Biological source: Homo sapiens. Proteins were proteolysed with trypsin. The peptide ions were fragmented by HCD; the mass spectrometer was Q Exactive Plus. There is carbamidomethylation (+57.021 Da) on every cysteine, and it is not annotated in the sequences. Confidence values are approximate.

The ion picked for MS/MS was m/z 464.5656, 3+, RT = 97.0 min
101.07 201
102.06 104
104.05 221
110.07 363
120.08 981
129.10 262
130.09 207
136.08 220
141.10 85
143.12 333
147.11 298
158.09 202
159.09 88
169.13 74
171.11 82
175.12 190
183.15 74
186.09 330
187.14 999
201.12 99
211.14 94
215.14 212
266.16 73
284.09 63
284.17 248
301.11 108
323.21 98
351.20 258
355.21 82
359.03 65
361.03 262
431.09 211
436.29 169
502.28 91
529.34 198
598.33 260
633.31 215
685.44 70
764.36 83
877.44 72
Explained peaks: y1 +K at 147.11, y2 +H at 284.17, y3 +A at 355.21, y4 +F at 502.28, y5 +M at 633.31, y6 +M at 764.36, y7 +L at 877.44, b2 +TL at 215.14, y1-H2O at 129.10, y1-NH3 at 130.09, y2-H2O at 266.16, a2 at 187.14, internal NA-CO at 158.09, internal NA at 186.09, internal NAD at 301.11, imm. M at 104.05, imm. H at 110.07, imm. F at 120.08
Peptide call: TLNADLMMFAHK
Certainty: firm
Precursor error: +0.9 ppm
Backbone bonds with an ion: 8 of 11
Protein: Laminin subunit alpha-2 (LAMA2, P24043)
Species: Homo sapiens
Measured neutral mass: 1390.675 Da